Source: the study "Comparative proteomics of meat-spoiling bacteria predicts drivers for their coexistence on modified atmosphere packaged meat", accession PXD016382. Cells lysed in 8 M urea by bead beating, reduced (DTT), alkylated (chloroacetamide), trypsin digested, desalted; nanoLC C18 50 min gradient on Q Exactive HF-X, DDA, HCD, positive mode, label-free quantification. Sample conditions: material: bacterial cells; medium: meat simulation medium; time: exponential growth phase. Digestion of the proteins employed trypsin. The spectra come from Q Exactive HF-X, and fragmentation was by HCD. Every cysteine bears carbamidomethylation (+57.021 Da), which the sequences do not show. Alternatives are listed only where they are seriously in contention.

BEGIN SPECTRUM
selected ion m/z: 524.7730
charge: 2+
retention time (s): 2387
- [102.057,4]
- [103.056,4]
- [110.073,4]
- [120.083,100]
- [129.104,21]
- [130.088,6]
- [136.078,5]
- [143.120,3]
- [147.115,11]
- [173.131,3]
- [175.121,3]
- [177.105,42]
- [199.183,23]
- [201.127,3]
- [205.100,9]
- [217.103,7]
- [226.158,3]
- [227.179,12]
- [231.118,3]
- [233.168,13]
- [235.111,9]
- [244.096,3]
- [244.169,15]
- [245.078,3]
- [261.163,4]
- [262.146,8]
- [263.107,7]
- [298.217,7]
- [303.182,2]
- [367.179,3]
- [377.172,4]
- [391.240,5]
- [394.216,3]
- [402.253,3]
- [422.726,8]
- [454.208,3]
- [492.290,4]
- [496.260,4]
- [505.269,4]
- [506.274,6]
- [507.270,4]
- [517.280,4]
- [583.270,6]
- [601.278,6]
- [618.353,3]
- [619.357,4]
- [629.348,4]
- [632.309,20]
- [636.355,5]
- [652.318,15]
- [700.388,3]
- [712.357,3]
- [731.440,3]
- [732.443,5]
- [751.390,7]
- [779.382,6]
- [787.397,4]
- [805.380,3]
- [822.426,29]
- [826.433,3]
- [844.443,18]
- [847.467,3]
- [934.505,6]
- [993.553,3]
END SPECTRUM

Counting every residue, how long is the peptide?
10 residues in total.

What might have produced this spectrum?
GFGSAHTFPK 99%

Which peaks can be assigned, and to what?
{"120.083": "immonium F", "177.105": "a2", "129.104": "y1-H2O", "844.443": "y8", "244.169": "y2", "147.115": "y1", "205.100": "b2", "422.726": "y8++", "130.088": "y1-NH3", "391.240": "y3", "629.348": "y5", "496.260": "y9++", "110.073": "immonium H", "492.290": "y4", "805.380": "b8", "700.388": "y6", "226.158": "y2-H2O", "826.433": "y8-H2O", "394.216": "y7++"}

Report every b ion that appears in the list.
b2 and b8.

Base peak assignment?
The peak at m/z 120.083 comes from immonium F, that is, the immonium ion of phenylalanine.